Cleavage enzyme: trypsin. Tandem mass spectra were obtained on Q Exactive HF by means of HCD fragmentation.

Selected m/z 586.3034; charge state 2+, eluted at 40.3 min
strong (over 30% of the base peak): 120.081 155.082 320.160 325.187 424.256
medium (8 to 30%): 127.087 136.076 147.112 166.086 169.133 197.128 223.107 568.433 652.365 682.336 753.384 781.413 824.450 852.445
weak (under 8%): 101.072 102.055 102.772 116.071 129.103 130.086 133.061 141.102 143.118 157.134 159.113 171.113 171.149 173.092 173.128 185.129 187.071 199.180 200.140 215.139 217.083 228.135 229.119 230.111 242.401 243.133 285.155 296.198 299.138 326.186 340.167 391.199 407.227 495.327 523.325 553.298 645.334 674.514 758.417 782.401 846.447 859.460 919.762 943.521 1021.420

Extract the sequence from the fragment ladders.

A neutral mass of 1170.592 Da follows from the precursor at m/z 586.3034 with charge 2+.

Beginning at water plus a proton (19.018), read the y ions from the C-terminus:
y1 166.086: +147.068 = F
y2 223.107: +57.021 = G
y3 320.160: +97.053 = P
y4 391.199: +71.039 = A
Mass difference, last y ion to MH+: 780.40 = an unassigned stretch

b series | from N-terminus | start H+ (1.007):
b2 197.128: +196.121 = a gap that may be P + V (this step gives no order)
b3 296.198: +99.070 = V
b4 424.256: +128.058 = Q
b5 523.325: +99.069 = V
b6 652.365: +129.040 = E
b7 781.413: +129.048 = E
b8 852.445: +71.032 = A
Subtract the last b ion from the whole peptide (MH+, less water): 301.14 = an unassigned stretch

Together the steps give [196.121 Da]VQVEEAPGF, with each open stretch written as its mass.

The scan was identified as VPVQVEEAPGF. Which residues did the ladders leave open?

196.121 = VP (calculated 196.121)
Total: 1170.592 Da calculated, 1170.592 Da from the precursor.

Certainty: near certain
Peak assignments:
* 166.09 = y1
* 223.11 = y2
* 320.16 = y3
* 391.20 = y4
* 197.13 = b2
* 296.20 = b3
* 424.26 = b4
* 523.33 = b5
* 652.37 = b6
* 781.41 = b7
* 852.45 = b8
* 407.23 = b4-NH3
* 169.13 = a2
* 495.33 = a5
* 824.45 = a8
* 127.09 = PG-CO internal
* 155.08 = PG internal
* 200.14 = VQ-CO internal
* 228.14 = VQ internal
* 229.12 = VE internal
* 325.19 = PVQ internal
* 553.30 = PVQVE internal
* 682.34 = PVQVEE internal
* 101.07 = imm. Q
* 102.06 = imm. E
* 120.08 = imm. F